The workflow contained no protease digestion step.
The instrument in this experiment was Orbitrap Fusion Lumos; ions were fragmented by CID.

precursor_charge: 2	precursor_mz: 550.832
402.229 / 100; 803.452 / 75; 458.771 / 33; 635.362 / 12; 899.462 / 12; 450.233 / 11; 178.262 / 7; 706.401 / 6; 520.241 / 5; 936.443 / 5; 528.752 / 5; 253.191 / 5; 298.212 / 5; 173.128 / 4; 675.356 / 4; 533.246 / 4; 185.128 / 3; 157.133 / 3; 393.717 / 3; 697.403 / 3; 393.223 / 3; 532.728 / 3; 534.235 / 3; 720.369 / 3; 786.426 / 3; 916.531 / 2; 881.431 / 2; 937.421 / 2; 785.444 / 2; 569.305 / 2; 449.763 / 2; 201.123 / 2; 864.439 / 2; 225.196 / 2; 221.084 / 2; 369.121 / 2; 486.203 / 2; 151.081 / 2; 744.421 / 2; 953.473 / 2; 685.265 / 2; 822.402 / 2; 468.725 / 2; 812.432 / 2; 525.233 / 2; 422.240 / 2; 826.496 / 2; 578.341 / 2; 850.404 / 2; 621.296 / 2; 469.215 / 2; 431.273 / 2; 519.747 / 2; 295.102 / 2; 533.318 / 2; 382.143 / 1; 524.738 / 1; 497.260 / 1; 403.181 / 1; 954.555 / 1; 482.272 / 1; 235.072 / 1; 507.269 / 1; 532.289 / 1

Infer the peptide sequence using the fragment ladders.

The precursor ion at m/z 550.832 carries charge 2+, so its neutral mass is 1099.649 Da.

From the C-terminus, the y series, with water plus one proton (19.018) as its origin:
y 431.273: +412.255 = a gap, not read here
y 578.341: +147.068 = F
y 635.362: +57.021 = G
y 706.401: +71.039 = A
y 803.452: +97.051 = P
y 916.531: +113.079 = L/I
Whole peptide (MH+) minus the last y ion: 184.13 = possibly A + L/I (order not shown)

b series, read from the N-terminus, starting from a proton (1.007):
b2 185.128: +184.121 = possibly A + L/I (order not shown)
b3 298.212: +113.084 = L/I
b 826.496: +528.284 = a gap, not read here
b 954.555: +128.059 = Q
From the last b ion up to MH+ less water: 128.09 = K

Between the cleavages of b 826.496 and y 431.273, by the precursor mass: 156.11 = R

Result: <184.121>LPAGFRQK, incomplete where a mass is shown. Each L may be isoleucine.

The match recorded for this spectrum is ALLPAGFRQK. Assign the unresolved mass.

AL weighs 184.121, for the gap of 184.121.
Peptide mass: 1099.650 Da (calculated).

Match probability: 0.99
Matched peaks: 157.13 (a2), 185.13 (b2), 298.21 (b3), 393.72 (y7-NH3(2+)), 402.23 (y7(2+)), 431.27 (y3), 458.77 (y8(2+)), 578.34 (y4), 635.36 (y5), 706.40 (y6), 786.43 (y7-NH3), 803.45 (y7), 826.50 (b8), 916.53 (y8), 954.56 (b9)
Probably mixed in: SISDKFFQK (2+), giving 201.12 (b2), 403.18 (b4), 422.24 (y3), 569.31 (y4), 697.40 (y5), 812.43 (y6), 899.46 (y7), 953.47 (b8)